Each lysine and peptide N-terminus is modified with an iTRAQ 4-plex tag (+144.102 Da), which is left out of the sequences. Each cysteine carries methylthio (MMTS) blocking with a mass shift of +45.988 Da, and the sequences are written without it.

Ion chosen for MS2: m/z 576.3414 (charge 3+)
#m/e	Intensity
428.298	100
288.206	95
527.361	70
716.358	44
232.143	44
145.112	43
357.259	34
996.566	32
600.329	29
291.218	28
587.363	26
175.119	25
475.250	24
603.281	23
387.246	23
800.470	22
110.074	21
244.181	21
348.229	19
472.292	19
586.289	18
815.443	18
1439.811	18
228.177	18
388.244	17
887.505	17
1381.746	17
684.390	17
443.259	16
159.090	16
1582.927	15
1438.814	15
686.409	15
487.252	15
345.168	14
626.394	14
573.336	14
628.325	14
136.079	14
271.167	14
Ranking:
1. SIGGKPVNLGLDLR	0.65
2. SLGGKPVNLGLDLR	0.30
Mass alone cannot separate the I and L versions.
Labelled peaks (top candidate):
175.119: y1+
232.143: b1+
288.206: y2+
387.246: int. GGK
573.336: y5+
686.409: y6+
800.470: y7+
996.566: y9+

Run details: This one is from Acidithiobacillus ferrooxidans ATCC 53993. The sample: strain: ATCC 53993; material: cells; itraq mix: control (114), adapted to 100 mM CdSO4 (115), 60 min shock in 75 mM CdSO4 (116). Proteolysis: trypsin. Mass spectrometer: TripleTOF 5600.